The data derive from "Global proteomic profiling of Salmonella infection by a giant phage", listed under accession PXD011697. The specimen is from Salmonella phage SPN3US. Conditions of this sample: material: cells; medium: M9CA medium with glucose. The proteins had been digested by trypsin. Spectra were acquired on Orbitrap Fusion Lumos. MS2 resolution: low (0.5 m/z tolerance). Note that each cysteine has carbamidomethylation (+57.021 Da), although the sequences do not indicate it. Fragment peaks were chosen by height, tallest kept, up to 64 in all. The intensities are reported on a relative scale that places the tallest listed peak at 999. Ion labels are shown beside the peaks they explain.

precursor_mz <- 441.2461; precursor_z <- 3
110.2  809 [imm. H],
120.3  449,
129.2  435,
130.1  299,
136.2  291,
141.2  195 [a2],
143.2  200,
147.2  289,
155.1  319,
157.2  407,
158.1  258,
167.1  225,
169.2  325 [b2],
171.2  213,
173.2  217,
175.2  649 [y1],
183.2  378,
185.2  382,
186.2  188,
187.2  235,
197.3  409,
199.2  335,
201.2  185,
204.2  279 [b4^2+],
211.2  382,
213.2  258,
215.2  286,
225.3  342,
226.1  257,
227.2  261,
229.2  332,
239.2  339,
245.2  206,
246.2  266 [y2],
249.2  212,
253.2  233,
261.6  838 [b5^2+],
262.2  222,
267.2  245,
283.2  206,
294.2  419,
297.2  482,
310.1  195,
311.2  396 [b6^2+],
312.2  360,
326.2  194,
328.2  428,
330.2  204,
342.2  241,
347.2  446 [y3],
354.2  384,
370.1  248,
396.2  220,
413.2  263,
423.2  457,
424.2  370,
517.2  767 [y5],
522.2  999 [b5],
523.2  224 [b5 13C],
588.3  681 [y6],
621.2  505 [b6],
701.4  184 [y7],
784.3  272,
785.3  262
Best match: [Delta:H(2)C(2)]-AATHDVLAGLTAR
Estimated confidence: 0.85
Close rivals: none of these (prob. 0.15)
Calculated monoisotopic mass: 1320.7150 Da
Neutral mass: 1320.716 Da